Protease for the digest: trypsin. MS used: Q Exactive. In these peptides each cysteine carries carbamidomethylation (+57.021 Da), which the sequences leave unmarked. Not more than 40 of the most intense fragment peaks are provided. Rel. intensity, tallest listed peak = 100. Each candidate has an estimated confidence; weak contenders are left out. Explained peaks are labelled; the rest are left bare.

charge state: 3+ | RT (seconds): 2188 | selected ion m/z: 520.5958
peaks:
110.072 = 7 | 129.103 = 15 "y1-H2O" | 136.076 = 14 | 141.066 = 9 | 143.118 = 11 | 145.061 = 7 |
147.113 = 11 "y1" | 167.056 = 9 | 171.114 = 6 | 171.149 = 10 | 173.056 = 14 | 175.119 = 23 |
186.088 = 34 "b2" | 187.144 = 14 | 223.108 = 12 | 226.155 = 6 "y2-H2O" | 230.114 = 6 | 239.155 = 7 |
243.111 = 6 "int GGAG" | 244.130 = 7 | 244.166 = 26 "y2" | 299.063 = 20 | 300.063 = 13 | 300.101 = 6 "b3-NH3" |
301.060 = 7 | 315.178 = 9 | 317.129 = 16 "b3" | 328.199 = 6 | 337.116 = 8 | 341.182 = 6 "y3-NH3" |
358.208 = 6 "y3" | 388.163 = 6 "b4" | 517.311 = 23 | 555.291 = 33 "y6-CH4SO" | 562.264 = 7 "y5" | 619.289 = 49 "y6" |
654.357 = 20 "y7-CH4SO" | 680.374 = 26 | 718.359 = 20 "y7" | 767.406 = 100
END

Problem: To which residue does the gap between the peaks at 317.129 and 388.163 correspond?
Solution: It works out to 71.034, which fits alanine (A) (residue mass 71.037).

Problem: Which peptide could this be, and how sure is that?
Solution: ANMAVGGAGIVGGM(+15.99)NPK, very high, 99%

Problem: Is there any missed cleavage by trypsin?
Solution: None were missed.

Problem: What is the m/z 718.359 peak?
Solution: m/z 718.359 = y7; the last 7 residues (VGGMNPK), charge 1+.

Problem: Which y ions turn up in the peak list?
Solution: y1, y2, y3, y5, y6 and y7.

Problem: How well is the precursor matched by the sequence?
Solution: With a calculated m/z of 520.5938, the error comes to +3.8 ppm.